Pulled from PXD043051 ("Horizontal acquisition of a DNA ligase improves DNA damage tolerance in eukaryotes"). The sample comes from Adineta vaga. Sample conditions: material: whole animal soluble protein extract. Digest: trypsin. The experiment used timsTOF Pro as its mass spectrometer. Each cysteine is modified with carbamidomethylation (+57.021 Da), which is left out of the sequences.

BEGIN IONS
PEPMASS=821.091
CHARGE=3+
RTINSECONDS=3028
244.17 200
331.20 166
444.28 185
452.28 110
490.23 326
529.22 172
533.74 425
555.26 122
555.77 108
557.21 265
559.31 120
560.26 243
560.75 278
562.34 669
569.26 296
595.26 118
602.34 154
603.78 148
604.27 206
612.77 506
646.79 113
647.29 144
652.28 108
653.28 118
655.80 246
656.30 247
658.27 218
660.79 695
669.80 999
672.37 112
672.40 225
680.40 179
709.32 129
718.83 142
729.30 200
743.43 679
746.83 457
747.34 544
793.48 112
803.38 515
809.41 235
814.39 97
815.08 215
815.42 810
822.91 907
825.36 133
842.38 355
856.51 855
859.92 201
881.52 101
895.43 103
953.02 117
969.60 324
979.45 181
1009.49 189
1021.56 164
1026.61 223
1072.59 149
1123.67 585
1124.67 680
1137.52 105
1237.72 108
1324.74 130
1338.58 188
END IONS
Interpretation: no confident match
Precursor neutral mass: 2460.251 Da